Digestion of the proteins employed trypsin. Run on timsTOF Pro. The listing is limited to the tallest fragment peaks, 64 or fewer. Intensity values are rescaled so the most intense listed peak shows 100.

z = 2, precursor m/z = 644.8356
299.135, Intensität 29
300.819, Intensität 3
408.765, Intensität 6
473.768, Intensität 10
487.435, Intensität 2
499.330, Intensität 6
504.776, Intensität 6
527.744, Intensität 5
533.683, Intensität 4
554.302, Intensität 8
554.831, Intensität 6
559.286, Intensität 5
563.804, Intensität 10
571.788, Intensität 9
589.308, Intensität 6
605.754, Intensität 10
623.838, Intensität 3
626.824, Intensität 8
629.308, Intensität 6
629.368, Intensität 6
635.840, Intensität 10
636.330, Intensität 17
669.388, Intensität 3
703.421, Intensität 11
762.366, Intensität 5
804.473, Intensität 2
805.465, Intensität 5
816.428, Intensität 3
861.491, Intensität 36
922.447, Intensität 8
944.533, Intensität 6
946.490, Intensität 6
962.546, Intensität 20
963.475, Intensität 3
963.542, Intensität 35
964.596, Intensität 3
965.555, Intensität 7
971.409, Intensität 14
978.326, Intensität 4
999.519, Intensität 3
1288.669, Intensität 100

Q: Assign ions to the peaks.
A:
mz,ion
499.33,y4
703.42,y6
804.47,y7
861.49,y8
962.55,y9
571.79,b10 2+
629.37,y5-NH3
944.53,y9-H2O
554.30,y10-H2O 2+
299.14,a2
635.84,precursor-H2O 2+
636.33,precursor-NH3 2+
1288.67,precursor

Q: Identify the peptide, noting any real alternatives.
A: {"YYTGTGFRPVK": 0.99}